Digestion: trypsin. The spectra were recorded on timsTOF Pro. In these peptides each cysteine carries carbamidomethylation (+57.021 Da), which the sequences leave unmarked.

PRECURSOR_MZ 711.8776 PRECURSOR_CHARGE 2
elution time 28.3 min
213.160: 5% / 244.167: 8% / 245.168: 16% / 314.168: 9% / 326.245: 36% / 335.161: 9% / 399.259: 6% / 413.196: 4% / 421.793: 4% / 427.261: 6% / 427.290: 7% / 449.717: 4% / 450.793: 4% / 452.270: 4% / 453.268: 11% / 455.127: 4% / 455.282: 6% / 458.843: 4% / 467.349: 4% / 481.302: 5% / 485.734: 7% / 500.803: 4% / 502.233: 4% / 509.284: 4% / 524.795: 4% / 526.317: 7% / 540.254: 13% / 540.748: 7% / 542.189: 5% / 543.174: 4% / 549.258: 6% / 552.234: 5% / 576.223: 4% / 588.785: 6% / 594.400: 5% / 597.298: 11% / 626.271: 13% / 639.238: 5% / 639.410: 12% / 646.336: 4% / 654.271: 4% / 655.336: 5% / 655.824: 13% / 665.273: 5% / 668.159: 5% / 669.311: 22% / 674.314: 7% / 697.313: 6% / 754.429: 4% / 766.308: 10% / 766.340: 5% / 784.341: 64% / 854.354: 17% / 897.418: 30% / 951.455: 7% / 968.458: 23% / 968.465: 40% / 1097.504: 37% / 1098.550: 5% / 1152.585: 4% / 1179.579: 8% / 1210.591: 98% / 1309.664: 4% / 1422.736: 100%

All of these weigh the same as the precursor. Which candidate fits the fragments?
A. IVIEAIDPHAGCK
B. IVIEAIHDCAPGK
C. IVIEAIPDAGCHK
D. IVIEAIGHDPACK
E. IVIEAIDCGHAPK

Answer: E
Counting the matched b and y ions gives 16 for A, 13 for B, 13 for C, 13 for D and 20 for E.

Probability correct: 99%
Peak identities: y(2) at 244.167; y(4) at 452.270; y(5) at 509.284; y(6) at 669.311; y(6) 2+ at 335.161; y(7) at 784.341; y(8) at 897.418; y(9) at 968.465; y(10) at 1097.504; y(10) 2+ at 549.258; y(11) at 1210.591; y(12) at 1309.664; y(12) 2+ at 655.336; b(2) at 213.160; b(3) at 326.245; b(4) at 455.282; b(5) at 526.317; b(6) at 639.410; b(7) at 754.429; b(11) at 1179.579; y(7)-H2O at 766.340; y(10)-H2O 2+ at 540.254; y(10)-NH3 2+ at 540.748; y(12)-H2O 2+ at 646.336; a(4) at 427.290; precursor at 1422.736